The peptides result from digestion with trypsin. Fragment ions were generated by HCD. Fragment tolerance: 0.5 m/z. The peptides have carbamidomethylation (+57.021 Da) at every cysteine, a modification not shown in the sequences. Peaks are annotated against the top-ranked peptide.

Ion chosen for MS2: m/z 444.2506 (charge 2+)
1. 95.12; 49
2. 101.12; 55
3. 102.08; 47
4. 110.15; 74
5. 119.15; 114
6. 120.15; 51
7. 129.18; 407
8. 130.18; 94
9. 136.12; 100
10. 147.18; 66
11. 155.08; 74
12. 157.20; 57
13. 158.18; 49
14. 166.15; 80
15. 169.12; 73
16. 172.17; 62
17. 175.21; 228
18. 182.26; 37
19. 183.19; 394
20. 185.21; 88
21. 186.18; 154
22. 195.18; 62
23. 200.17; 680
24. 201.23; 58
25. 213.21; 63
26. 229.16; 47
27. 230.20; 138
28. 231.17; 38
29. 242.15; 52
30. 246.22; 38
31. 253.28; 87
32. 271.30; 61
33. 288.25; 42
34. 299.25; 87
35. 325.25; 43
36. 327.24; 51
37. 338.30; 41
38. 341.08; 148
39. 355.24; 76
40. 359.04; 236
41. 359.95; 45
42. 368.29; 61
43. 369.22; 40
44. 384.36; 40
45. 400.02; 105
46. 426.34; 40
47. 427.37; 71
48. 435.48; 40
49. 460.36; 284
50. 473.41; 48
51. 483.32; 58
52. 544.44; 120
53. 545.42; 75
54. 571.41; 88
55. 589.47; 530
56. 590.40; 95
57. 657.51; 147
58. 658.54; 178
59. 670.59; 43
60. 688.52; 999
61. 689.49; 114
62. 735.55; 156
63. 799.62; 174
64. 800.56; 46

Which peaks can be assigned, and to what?
175.21 [y1]; 288.25 [y2]; 460.36 [y4]; 589.47 [y5]; 688.52 [y6]; 200.17 [b2]; 299.25 [b3]; 157.20 [y1-H2O]; 571.41 [y5-H2O]; 400.02 [y7-H2O 2+]; 182.26 [b2-H2O]; 183.19 [b2-NH3]; 172.17 [a2]; 590.40 [y5 isotope]; 689.49 [y6 isotope]

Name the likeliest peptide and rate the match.
AQVETAIR - high

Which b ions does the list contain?
b2 and b3.

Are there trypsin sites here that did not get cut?
No.